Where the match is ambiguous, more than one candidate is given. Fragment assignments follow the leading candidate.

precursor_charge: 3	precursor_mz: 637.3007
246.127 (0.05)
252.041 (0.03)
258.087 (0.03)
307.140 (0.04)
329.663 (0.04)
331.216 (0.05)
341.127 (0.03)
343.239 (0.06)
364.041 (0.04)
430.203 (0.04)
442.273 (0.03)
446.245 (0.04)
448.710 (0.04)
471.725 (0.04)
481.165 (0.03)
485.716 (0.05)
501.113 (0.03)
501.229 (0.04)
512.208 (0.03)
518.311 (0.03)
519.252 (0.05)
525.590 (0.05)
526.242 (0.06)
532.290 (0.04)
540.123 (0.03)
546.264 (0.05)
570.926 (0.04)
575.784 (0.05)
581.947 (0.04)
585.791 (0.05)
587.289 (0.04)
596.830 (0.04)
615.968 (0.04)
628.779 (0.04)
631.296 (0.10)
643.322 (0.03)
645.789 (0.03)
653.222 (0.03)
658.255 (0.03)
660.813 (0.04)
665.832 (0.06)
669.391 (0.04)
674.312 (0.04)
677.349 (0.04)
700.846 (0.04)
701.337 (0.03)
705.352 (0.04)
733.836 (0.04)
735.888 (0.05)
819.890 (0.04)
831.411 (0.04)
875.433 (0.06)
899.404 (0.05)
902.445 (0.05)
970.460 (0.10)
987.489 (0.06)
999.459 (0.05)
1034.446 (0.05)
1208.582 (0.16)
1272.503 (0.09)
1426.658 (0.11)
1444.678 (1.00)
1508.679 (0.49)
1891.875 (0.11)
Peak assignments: y2 331.22 | y3 446.25 | y8(2+) 526.24 | y9(2+) 575.78 | y12 1508.68 | y13(3+) 546.26 | y14(2+) 875.43 | b7(2+) 430.20 | y8-NH3 1034.45 | y12-CH4SO 1444.68 | b8-H2O(2+) 471.73 | b10-H2O(2+) 585.79 | a2 246.13 | p-CH4SO(3+) 615.97 | p-H2O(3+) 631.30
Suggested sequence: C(cam)LKPC(cam)TVTVEEM(ox)DRR, very likely
Modifications: carbamidomethylation on C1, carbamidomethylation on C5 and oxidation on M12
Calculated monoisotopic mass: 1908.8856 Da
Mass error: -2.8 ppm
Explained intensity: 48%
Bond coverage: 7 of 14
Measured neutral mass: 1908.880 Da
Order not fixed by the main ion series: P4-T6, T8-M12

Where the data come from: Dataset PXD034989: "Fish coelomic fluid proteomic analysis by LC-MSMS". Enzyme used for proteolysis: trypsin. Instrument used: timsTOF Pro.